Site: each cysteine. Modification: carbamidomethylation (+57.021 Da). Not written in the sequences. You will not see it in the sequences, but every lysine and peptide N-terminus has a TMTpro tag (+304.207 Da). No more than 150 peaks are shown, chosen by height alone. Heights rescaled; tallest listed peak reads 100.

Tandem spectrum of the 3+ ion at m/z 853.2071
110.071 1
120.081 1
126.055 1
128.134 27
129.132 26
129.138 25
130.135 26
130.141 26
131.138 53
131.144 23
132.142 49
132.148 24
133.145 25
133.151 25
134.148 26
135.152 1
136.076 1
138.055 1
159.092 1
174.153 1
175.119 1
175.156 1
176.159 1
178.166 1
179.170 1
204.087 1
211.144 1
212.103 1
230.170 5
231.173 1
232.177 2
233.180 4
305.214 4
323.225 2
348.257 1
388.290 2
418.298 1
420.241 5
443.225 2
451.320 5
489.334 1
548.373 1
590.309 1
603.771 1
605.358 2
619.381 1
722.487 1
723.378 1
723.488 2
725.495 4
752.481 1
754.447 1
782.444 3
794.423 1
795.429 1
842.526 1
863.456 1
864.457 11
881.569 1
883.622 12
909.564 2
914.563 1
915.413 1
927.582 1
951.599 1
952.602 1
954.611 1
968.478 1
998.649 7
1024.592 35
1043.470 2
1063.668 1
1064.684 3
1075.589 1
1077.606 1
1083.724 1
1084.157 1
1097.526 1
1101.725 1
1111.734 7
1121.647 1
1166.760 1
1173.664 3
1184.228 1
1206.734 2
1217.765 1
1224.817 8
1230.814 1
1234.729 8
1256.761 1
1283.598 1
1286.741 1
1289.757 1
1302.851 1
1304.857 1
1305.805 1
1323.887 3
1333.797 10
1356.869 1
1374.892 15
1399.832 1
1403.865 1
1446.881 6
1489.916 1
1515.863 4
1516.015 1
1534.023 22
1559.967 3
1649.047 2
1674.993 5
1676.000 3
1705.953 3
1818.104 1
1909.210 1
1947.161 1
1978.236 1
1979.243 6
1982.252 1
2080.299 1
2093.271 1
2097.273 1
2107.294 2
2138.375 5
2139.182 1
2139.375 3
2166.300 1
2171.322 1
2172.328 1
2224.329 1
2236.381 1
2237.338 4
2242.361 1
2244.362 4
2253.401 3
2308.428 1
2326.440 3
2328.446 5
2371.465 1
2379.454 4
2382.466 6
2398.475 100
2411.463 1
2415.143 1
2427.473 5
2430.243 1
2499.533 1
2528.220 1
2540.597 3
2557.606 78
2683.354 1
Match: DGKDPLVLLDKK, almost certain
Explained intensity: 70%
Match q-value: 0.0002
Source protein: Reticulon-3 (Rtn3, Q6RJR6)
Residues: 96-107
Observed mass: 2556.599 Da
Order not fixed by the main ion series: G2-K3
Annotated peaks:
mz,ion
451.320,y1
883.622,y2
998.649,y3
1111.734,y4
1224.817,y5
1323.887,y6
1534.023,y8
1649.047,y9
2138.375,y11
420.241,b1
909.564,b3
1024.592,b4
1121.647,b5
1234.729,b6
1333.797,b7
1446.881,b8
1559.967,b9
1674.993,b10
2107.294,b11
1516.015,y8-H2O
881.569,a3
1206.734,a6
1305.805,a7
2557.606,parent
605.358,internal-GKD
305.214,intact tag
128.134,tag reporter
129.132,tag reporter
129.138,tag reporter
130.135,tag reporter
130.141,tag reporter
131.138,tag reporter
131.144,tag reporter
132.142,tag reporter
132.148,tag reporter
133.145,tag reporter
133.151,tag reporter
134.148,tag reporter
135.152,tag reporter
1676.000,b10 13C
2139.375,y11 13C

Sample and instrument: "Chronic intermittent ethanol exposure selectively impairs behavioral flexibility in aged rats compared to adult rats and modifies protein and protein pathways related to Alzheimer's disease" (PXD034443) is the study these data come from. Source organism: Rattus norvegicus. Sample conditions: material: hippocampus; time: aged (70 weeks old at start); tmt mix: ethanol gavage and water gavage rats; fraction: 11. The digesting enzyme was trypsin. Source instrument: Q Exactive HF.